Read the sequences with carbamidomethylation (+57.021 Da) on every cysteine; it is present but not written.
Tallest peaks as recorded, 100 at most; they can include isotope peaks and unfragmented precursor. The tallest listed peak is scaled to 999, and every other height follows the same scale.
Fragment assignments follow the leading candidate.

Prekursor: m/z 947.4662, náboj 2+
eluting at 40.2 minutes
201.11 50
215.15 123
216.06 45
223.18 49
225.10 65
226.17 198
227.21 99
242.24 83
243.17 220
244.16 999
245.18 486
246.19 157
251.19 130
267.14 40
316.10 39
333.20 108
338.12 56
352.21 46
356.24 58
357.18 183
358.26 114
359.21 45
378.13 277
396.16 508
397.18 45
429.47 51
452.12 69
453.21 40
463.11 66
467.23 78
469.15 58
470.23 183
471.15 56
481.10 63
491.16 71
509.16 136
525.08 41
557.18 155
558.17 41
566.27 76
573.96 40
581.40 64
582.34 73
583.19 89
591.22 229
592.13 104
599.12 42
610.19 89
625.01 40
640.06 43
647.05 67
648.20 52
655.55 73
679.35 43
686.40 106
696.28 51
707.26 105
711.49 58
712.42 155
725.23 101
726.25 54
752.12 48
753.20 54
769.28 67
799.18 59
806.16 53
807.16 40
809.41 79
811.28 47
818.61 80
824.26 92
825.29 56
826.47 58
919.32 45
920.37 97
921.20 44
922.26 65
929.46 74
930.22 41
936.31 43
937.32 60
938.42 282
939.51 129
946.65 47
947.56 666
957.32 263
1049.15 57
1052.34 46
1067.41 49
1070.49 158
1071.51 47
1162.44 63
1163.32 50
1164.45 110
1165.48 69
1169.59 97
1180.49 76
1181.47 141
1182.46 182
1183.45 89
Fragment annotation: 316.10 (y3-NH3), 333.20 (y3), 378.13 (b3-H2O), 396.16 (b3), 397.18 (b3 iso1), 470.23 (y4), 471.15 (y4 iso1), 481.10 (a4), 491.16 (b4-H2O), 509.16 (b4), 557.18 (y5), 558.17 (y5 iso1), 582.34 (a5), 610.19 (b5), 686.40 (y6), 707.26 (b6-H2O), 725.23 (b6), 726.25 (b6 iso1), 818.61 (y15²⁺), 824.26 (b7), 825.29 (b7 iso1), 919.32 (b8-H2O), 937.32 (b8), 938.42 (parent-H2O²⁺), 957.32 (y9), 1070.49 (y10), 1071.51 (y10 iso1), 1169.59 (y11)
Sequence: EEHLTDVIGTLESHGEK (99%)
Modifications: none | Theoretical neutral mass: 1892.9116 Da | Precursor mass error: +3.3 ppm | Intensity explained: 31% | Bonds covered: 11 of 16 | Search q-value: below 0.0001 | Organism: Bacillus subtilis | Observed mass: 1892.918 Da

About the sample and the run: The sample derives from Bacillus subtilis subsp. subtilis NCIB 3610 = ATCC 6051 = DSM 10. Recorded for this sample: strain: NCIB 3610; material: pellicle biofilm cells; time: 28 h. Digestion: trypsin. Tandem mass spectra were obtained by HCD. MS2 resolution: low (0.5 m/z tolerance).